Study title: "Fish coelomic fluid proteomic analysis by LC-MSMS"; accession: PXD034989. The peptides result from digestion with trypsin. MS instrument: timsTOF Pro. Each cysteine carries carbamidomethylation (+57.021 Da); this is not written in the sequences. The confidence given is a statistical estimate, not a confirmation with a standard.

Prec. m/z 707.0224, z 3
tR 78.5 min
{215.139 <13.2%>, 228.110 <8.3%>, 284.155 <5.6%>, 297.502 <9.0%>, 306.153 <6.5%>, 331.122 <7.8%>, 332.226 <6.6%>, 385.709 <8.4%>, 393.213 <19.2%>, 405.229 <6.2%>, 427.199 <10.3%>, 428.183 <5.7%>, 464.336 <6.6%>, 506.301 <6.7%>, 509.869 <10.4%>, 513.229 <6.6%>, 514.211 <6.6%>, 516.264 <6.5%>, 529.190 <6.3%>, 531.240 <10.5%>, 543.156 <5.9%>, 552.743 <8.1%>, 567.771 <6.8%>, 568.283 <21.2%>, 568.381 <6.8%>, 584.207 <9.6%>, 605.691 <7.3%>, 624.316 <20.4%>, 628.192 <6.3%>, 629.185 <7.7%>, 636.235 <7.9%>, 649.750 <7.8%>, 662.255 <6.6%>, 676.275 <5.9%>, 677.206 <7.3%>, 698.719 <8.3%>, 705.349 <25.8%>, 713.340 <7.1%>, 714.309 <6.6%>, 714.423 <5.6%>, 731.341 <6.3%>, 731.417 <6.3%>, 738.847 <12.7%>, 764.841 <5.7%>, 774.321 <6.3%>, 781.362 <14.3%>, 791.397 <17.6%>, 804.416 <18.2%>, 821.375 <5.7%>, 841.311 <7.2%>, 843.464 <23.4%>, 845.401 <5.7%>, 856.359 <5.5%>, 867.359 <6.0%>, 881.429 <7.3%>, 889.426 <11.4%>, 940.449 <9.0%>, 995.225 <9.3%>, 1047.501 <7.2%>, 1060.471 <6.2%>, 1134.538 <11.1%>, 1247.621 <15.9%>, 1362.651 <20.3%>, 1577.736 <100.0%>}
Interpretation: EIVSITNDLSQDVHYVMR (99%)
PTMs: none; Intensity explained: 44%; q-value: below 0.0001; Observed mass: 2118.045 Da; Order not fixed by the main ion series: E1-V3, S4-I5, Q11-D12, V16-R18
Ion assignments: y3 +VMR (405.229) | y4 +Y (568.283) | y5 +H (705.349) | y6 +V (804.416) | y8 +QD (1047.501) | y9 +S (1134.538) | y9^2 (567.771) | y10 +L (1247.621) | y10^2 (624.316) | y11 +D (1362.651) | y12^2 +N (738.847) | y13 +T (1577.736) | y15^2 +SI (889.426) | a2 (215.139) | int(TND) (331.122) | int(HYVM) (531.240)